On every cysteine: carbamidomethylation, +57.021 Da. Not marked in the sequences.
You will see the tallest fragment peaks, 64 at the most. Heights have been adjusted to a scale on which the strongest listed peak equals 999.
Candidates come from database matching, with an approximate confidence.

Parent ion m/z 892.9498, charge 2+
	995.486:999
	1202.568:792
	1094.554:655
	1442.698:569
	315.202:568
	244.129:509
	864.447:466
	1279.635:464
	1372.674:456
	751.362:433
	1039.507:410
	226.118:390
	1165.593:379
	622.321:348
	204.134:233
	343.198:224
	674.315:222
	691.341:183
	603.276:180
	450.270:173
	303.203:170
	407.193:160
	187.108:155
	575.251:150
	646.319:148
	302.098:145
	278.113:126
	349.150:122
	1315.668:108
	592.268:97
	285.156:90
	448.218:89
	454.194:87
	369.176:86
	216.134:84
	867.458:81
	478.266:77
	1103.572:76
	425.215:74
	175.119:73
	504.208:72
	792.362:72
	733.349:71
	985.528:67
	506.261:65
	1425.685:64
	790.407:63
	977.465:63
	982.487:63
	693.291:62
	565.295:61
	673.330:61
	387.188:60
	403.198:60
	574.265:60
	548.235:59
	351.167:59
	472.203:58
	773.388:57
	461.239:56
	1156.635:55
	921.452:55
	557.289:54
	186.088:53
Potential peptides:
  VSGVYNAVMIEGDFVGK 99%
Modified residues: none | Formula: C80H125N19O25S | Calculated mass: 1783.8815 Da | Precursor error: +2.0 ppm | From protein: Homoserine dehydrogenase (thrA, O67677) | Protein positions: 275-291 | Measured neutral mass: 1783.885 Da | Residues the ladder does not order: V1-S2, G16-K17
Fragment assignments: {"internal NA": 186.088, "b2": 187.108, "y2": 204.134, "a3": 216.134, "b3-18": 226.118, "b3": 244.129, "internal YN": 278.113, "internal NAV": 285.156, "internal EGD": 302.098, "y3": 303.203, "a4": 315.202, "b4": 343.198, "internal YNA": 349.150, "internal SGVY": 407.193, "internal VYNA": 448.218, "y4": 450.270, "a5": 478.266, "b5": 506.261, "y5": 565.295, "b6-17": 603.276, "y6": 622.321, "b7-18": 673.330, "b7-17": 674.315, "b7": 691.341, "y7-18": 733.349, "y7": 751.362, "b8-17": 773.388, "b8": 790.407, "y8": 864.447, "b9": 921.452, "y9": 995.486, "y10": 1094.554, "y11": 1165.593, "y12": 1279.635, "y13": 1442.698}

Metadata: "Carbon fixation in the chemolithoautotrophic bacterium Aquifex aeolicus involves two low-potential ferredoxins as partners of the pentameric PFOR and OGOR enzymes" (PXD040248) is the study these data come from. Biological source: Aquifex aeolicus. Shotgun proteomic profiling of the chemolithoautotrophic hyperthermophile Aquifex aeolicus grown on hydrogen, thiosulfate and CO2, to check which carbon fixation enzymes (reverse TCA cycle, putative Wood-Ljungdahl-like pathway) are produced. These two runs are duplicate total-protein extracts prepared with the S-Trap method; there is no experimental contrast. Recorded for this sample: strain: VF5; material: cells; medium: SME mineral medium with thiosulfate under H2/CO2; time: late exponential phase; extract: total protein extract (5% SDS), S-Trap digestion. The enzyme used for digestion was trypsin. Acquired on Q Exactive with HCD.